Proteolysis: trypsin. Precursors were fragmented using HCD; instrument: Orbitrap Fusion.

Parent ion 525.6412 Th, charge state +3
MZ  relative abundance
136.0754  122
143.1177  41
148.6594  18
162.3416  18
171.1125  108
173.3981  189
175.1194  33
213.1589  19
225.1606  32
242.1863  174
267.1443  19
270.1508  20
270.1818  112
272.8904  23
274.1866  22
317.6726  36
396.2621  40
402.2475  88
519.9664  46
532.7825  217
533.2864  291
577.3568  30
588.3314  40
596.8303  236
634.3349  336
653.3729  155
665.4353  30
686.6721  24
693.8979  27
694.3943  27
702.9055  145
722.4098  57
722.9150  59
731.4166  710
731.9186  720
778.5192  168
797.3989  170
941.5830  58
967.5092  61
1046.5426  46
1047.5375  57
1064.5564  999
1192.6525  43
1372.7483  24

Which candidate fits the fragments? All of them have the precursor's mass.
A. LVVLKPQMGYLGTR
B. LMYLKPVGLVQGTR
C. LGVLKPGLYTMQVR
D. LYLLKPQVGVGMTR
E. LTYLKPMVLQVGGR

C, i.e. LGVLKPGLYTMQVR. Matched b and y ion counts: 5 for A, 2 for B, 21 for C, 2 for D and 2 for E.

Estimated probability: 99%
Peak identities:
m/z 136.0754: immonium Y
m/z 143.1177: a2
m/z 171.1125: b2
m/z 175.1194: y1
m/z 213.1589: internal VL
m/z 242.1863: a3
m/z 267.1443: y4²⁺
m/z 270.1818: b3
m/z 274.1866: y2
m/z 317.6726: y5²⁺
m/z 396.2621: internal LKPG
m/z 402.2475: y3
m/z 519.9664: p-NH3³⁺
m/z 532.7825: y9²⁺
m/z 533.2864: y4
m/z 596.8303: y10²⁺
m/z 634.3349: y5
m/z 653.3729: y11²⁺
m/z 665.4353: b7
m/z 693.8979: y12-H2O²⁺
m/z 694.3943: y12-NH3²⁺
m/z 702.9055: y12²⁺
m/z 722.4098: y13-H2O²⁺
m/z 722.9150: y13-H2O²⁺ isotope
m/z 731.4166: y13²⁺
m/z 731.9186: y13²⁺ isotope
m/z 778.5192: b8
m/z 797.3989: y6
m/z 941.5830: b9
m/z 967.5092: y8
m/z 1046.5426: y9-H2O
m/z 1047.5375: y9-NH3
m/z 1064.5564: y9
m/z 1192.6525: y10